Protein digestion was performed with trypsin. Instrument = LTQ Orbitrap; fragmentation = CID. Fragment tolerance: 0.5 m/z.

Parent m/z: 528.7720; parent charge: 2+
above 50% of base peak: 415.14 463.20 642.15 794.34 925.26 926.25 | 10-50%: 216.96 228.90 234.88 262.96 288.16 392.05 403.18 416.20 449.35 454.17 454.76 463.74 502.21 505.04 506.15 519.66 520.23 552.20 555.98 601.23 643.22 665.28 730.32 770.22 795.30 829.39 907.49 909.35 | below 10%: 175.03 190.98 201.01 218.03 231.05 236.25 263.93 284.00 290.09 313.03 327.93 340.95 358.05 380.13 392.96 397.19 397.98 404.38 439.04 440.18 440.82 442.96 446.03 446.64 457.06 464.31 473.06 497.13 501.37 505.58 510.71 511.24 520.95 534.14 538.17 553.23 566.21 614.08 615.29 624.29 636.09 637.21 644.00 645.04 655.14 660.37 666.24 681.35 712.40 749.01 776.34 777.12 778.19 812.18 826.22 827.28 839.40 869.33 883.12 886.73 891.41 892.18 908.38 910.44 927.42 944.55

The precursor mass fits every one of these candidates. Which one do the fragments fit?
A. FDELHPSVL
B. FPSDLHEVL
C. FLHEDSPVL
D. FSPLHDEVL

A, i.e. FDELHPSVL.

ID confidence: very strong
What each peak is:
y(2): 231.05
y(4): 415.14
y(5): 552.20
y(6): 665.28
y(7): 794.34
y(8): 909.35
b(2): 262.96
b(3): 392.05
b(4): 505.04
b(5): 642.15
b(7): 826.22
b(8): 925.26
b(8)++: 463.20
y(4)-H2O: 397.19
y(7)-H2O: 776.34
y(8)-H2O: 891.41
a(2): 234.88
prec-H2O++: 519.66
b(3) 13C: 392.96
y(4) 13C: 416.20
y(5) 13C: 553.23
b(5) 13C: 643.22
y(6) 13C: 666.24
y(7) 13C: 795.30
b(7) 13C: 827.28
y(8) 13C: 910.44
b(8) 13C: 926.25